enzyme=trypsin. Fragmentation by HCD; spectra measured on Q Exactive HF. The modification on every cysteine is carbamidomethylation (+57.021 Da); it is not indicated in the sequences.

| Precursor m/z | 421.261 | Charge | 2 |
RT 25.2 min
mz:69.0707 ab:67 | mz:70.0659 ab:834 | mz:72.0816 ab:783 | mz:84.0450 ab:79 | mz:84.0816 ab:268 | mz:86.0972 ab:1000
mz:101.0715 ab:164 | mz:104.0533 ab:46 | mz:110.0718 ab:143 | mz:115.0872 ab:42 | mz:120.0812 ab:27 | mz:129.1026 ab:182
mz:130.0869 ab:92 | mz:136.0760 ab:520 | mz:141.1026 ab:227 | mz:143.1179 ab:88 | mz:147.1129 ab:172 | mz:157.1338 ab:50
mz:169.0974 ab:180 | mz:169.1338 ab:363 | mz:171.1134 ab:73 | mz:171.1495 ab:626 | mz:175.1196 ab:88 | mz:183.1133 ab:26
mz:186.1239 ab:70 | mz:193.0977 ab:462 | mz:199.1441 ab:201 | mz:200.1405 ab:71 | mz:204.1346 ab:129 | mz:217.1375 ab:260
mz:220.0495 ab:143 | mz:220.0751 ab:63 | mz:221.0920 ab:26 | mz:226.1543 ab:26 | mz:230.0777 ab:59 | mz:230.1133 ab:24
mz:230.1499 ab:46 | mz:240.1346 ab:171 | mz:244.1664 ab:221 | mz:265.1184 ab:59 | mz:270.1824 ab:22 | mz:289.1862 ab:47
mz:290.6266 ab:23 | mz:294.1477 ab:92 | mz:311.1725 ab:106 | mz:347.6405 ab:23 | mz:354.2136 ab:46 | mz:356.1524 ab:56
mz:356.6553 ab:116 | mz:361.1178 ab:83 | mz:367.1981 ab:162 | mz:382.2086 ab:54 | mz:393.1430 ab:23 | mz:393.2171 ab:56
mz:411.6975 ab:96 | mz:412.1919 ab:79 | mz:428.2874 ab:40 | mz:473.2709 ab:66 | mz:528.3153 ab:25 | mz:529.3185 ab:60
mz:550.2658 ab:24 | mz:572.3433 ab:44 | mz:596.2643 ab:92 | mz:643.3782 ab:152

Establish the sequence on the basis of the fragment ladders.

A precursor at m/z 421.261 with charge 2+ means a neutral mass of 840.507 Da.

y ladder, read from the C-terminal end, beginning with water plus a proton (19.018):
y1 147.1129: +128.0951 = K
y2 244.1664: +97.0535 = P
y4 473.2709: +229.1045 = a gap that could be Q + T
y5 572.3433: +99.0724 = V
y6 643.3782: +71.0349 = A
Subtract the last y ion from the whole peptide (MH+): 198.14 = tentatively V + V

b series | from N-terminus | start H+ (1.007):
b2 199.1441: +198.1368 = tentatively V + V
b3 270.1824: +71.0383 = A

Combined: (198.1368 Da)AV(229.1045 Da)PK. These steps give only the mass of each gap.

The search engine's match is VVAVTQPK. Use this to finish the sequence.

198.1368 = VV (calculated 198.137)
229.1045 = TQ (calculated 229.106)
Calculated mass 840.507 Da; observed 840.507 Da.

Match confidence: very strong
Marked peaks: {"70.0659": "imm. P", "72.0816": "imm. V", "84.0450": "imm. Q-NH3", "84.0816": "imm. K-NH3", "101.0715": "imm. Q", "129.1026": "y1-H2O", "130.0869": "y1-NH3", "147.1129": "y1", "171.1495": "a2", "199.1441": "b2", "226.1543": "y2-H2O", "244.1664": "y2", "270.1824": "b3", "354.2136": "y3-H2O", "473.2709": "y4", "572.3433": "y5", "643.3782": "y6"}